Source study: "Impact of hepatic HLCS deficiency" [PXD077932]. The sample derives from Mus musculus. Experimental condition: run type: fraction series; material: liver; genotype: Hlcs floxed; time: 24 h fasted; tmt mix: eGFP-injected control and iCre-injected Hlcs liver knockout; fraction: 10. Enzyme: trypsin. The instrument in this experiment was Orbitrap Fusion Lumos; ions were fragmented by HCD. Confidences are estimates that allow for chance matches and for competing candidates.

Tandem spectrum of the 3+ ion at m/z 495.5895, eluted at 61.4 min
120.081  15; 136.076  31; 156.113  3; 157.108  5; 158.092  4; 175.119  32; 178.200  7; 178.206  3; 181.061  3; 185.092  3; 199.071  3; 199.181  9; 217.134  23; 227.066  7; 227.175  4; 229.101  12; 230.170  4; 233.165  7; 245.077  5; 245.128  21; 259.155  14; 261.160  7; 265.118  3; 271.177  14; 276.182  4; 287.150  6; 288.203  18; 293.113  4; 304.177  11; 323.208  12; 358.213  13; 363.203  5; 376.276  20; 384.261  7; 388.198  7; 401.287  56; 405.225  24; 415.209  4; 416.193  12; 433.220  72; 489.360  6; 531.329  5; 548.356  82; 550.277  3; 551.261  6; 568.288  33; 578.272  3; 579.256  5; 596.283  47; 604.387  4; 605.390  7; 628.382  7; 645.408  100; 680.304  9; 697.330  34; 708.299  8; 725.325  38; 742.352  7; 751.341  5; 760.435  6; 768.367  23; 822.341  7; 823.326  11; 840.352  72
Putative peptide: RFEYEDPFLIR
Estimated probability: 99%
Elemental formula: C70H101N17O19
Intensity explained: 85%
Cleavages seen: 9 of 10
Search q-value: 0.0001
Measured neutral mass: 1483.747 Da
Interpreted peaks:
120.081  15 immonium F; 136.076  31 immonium Y; 156.113  3 unassigned; 157.108  5 y1-H2O; 158.092  4 y1-NH3; 175.119  32 y1; 178.200  7 unassigned; 178.206  3 unassigned; 181.061  3 unassigned; 185.092  3 unassigned; 199.071  3 unassigned; 199.181  9 int. LI-CO; 217.134  23 int. PF-CO; 227.066  7 int. ED-H2O; 227.175  4 int. LI; 229.101  12 unassigned; 230.170  4 unassigned; 233.165  7 int. FL-CO; 245.077  5 int. ED; 245.128  21 int. PF; 259.155  14 unassigned; 261.160  7 int. FL; 265.118  3 int. EY-CO; 271.177  14 y2-NH3; 276.182  4 a2; 287.150  6 b2-NH3; 288.203  18 y2; 293.113  4 int. EY; 304.177  11 b2; 323.208  12 y5++; 358.213  13 int. PFL; 363.203  5 unassigned; 376.276  20 unassigned; 384.261  7 y3-NH3; 388.198  7 unassigned; 401.287  56 y3; 405.225  24 a3; 415.209  4 b3-H2O; 416.193  12 b3-NH3; 433.220  72 b3; 489.360  6 unassigned; 531.329  5 y4-NH3; 548.356  82 y4; 550.277  3 unassigned; 551.261  6 unassigned; 568.288  33 a4; 578.272  3 b4-H2O; 579.256  5 b4-NH3; 596.283  47 b4; 604.387  4 unassigned; 605.390  7 unassigned; 628.382  7 y5-NH3; 645.408  100 y5; 680.304  9 unassigned; 697.330  34 a5; 708.299  8 b5-NH3; 725.325  38 b5; 742.352  7 unassigned; 751.341  5 unassigned; 760.435  6 y6; 768.367  23 unassigned; 822.341  7 b6-H2O; 823.326  11 b6-NH3; 840.352  72 b6